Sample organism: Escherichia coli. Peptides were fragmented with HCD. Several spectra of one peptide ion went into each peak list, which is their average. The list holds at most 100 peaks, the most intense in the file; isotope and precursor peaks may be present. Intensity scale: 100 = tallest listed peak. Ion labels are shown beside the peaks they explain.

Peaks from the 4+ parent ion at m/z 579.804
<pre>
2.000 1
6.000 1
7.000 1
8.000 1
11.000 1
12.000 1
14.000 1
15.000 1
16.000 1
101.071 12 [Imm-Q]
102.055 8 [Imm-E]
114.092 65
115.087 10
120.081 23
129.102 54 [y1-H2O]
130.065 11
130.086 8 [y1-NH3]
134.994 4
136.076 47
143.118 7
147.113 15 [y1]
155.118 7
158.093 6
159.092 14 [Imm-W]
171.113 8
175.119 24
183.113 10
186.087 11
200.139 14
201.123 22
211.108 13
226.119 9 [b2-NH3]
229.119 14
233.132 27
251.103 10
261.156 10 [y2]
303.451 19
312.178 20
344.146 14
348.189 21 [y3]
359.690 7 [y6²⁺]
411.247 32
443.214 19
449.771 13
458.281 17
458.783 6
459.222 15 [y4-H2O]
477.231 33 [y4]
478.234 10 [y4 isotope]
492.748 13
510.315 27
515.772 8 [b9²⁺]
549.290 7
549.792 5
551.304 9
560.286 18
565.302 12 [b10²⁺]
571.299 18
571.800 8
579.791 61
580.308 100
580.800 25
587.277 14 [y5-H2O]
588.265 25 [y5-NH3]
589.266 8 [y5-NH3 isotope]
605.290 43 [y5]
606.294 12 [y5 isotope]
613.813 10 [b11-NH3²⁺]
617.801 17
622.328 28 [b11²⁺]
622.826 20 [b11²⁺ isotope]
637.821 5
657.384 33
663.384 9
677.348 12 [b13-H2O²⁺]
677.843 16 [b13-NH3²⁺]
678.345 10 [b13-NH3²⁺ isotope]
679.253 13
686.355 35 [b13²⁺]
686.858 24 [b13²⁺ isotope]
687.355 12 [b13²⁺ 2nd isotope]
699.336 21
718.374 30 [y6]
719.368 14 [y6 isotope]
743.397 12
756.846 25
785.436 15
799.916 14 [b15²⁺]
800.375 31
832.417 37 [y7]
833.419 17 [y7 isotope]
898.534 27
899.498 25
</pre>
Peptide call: KNADKWLSSVNAGLNLQESNK
Match probability: 0.99
Alternatives: n/a
Modified residues: none
Calculated mass: 2315.1870 Da
Explained intensity: 38%
Order taken from the database: K1-S9, A12-G13